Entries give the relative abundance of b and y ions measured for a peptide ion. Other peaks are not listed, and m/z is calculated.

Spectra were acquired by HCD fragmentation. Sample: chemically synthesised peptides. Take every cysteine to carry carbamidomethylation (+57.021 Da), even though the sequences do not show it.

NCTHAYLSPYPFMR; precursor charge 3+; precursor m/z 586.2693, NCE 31
  175.119 -> 7 (y1)
  275.081 -> 4 (b2)
  275.644 -> 14 (y4²⁺)
  306.159 -> 3 (y2)
  357.176 -> 2 (y5²⁺)
  374.148 -> 3 (b6²⁺)
  405.702 -> 6 (y6²⁺)
  430.690 -> 1 (b7²⁺)
  449.218 -> 2 (y7²⁺)
  453.228 -> 7 (y3)
  474.206 -> 4 (b8²⁺)
  513.187 -> 5 (b4)
  522.732 -> 5 (b9²⁺)
  550.281 -> 100 (y4)
  584.225 -> 17 (b5)
  587.292 -> 2 (y9²⁺)
  713.344 -> 14 (y5)
  747.288 -> 21 (b6)
  810.397 -> 49 (y6)
  860.372 -> 10 (b7)
  897.429 -> 10 (y7)
  947.404 -> 11 (b8)
  1010.513 -> 2 (y8)

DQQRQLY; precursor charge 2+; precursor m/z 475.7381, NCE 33
  182.081 -> 94 (y1)
  244.093 -> 37 (b2)
  264.630 -> 10 (b4²⁺)
  295.165 -> 12 (y2)
  328.659 -> 14 (b5²⁺)
  372.151 -> 5 (b3)
  528.253 -> 55 (b4)
  579.325 -> 35 (y4)
  656.311 -> 100 (b5)
  707.383 -> 93 (y5)
  769.395 -> 42 (b6)

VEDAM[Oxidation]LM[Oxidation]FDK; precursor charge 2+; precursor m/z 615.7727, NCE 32
  147.113 -> 18 (y1)
  229.118 -> 100 (b2)
  262.140 -> 23 (y2)
  344.145 -> 34 (b3)
  408.685 -> 5 (y6²⁺)
  409.208 -> 42 (y3)
  415.182 -> 6 (b4)
  444.204 -> 5 (y7²⁺)
  501.717 -> 1 (y8²⁺)
  556.244 -> 37 (y4)
  562.218 -> 2 (b5)
  669.328 -> 35 (y5)
  675.302 -> 2 (b6)
  816.363 -> 19 (y6)
  887.400 -> 19 (y7)
  1002.427 -> 54 (y8)
  1131.470 -> 19 (y9)

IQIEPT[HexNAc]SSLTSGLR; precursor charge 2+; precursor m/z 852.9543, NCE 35
  175.119 -> 5 (y1)
  242.150 -> 100 (b2)
  355.234 -> 17 (b3)
  1221.632 -> 83 (y10)
  1350.675 -> 16 (y11)
  1463.759 -> 18 (y12)

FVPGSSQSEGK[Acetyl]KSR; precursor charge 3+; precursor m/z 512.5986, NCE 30
  247.144 -> 8 (b2)
  262.151 -> 2 (y2)
  309.190 -> 2 (y5²⁺)
  390.246 -> 2 (y3)
  417.227 -> 1 (y7²⁺)
  524.773 -> 3 (y9²⁺)
  568.289 -> 9 (y10²⁺)
  596.799 -> 24 (y11²⁺)
  617.373 -> 4 (y5)
  645.326 -> 100 (y12²⁺)
  746.416 -> 2 (y6)
  833.448 -> 5 (y7)
  961.506 -> 1 (y8)